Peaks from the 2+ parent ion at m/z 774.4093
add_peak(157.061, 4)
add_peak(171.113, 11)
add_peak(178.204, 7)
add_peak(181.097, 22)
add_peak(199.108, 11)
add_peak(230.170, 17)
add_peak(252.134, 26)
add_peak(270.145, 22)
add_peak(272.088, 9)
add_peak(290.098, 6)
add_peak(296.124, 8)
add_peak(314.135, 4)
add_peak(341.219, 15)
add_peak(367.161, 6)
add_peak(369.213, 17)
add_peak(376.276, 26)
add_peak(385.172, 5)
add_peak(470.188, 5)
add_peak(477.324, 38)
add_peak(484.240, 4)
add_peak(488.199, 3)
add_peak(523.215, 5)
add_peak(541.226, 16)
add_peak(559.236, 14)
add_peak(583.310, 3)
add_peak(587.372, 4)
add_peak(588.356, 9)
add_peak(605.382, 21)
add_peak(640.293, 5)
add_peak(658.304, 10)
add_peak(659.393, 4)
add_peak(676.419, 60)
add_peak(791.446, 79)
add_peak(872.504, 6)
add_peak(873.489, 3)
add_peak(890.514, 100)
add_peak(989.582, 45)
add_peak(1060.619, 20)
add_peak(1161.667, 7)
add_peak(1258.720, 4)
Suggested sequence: SSDPTAVVDAQTK[TMT6plex] (confidence 99%)
Modifications: a TMT 6/10/11-plex tag on K13
Molecular formula: C62[13C]4H111N16[15N]O25
Calculated monoisotopic mass: 1546.8042 Da
Error: -0.1 ppm
Matched intensity: 94%
Species: Mus musculus
Observed mass: 1546.804 Da
Order not fixed by the main ion series: S1-D3
Peak annotations:
add_peak(157.061, 4) <b2-H2O>
add_peak(171.113, 11) <int(AV)>
add_peak(178.204, 7) <none>
add_peak(181.097, 22) <int(PT-H2O)>
add_peak(199.108, 11) <int(PT)>
add_peak(230.170, 17) <cleaved tag>
add_peak(252.134, 26) <int(PTA-H2O)>
add_peak(270.145, 22) <int(PTA)>
add_peak(272.088, 9) <b3-H2O>
add_peak(290.098, 6) <b3>
add_peak(296.124, 8) <int(DPT-H2O)>
add_peak(314.135, 4) <int(DPT)>
add_peak(341.219, 15) <none>
add_peak(367.161, 6) <none>
add_peak(369.213, 17) <int(PTAV)>
add_peak(376.276, 26) <y1>
add_peak(385.172, 5) <int(DPTA)>
add_peak(470.188, 5) <b5-H2O>
add_peak(477.324, 38) <y2>
add_peak(484.240, 4) <none>
add_peak(488.199, 3) <b5>
add_peak(523.215, 5) <none>
add_peak(541.226, 16) <b6-H2O>
add_peak(559.236, 14) <b6>
add_peak(583.310, 3) <int(PTAVVD)>
add_peak(587.372, 4) <y3-H2O>
add_peak(588.356, 9) <y3-NH3>
add_peak(605.382, 21) <y3>
add_peak(640.293, 5) <b7-H2O>
add_peak(658.304, 10) <b7>
add_peak(659.393, 4) <y4-NH3>
add_peak(676.419, 60) <y4>
add_peak(791.446, 79) <y5>
add_peak(872.504, 6) <y6-H2O>
add_peak(873.489, 3) <y6-NH3>
add_peak(890.514, 100) <y6>
add_peak(989.582, 45) <y7>
add_peak(1060.619, 20) <y8>
add_peak(1161.667, 7) <y9>
add_peak(1258.720, 4) <y10>

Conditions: Biological source: Mus musculus. Sample conditions: run type: fraction series; material: liver; genotype: Hlcs floxed; time: 24 h fasted; tmt mix: eGFP-injected control and iCre-injected Hlcs liver knockout; fraction: 3. The protein sample was treated with trypsin for digestion. These are HCD spectra acquired on Orbitrap Fusion Lumos.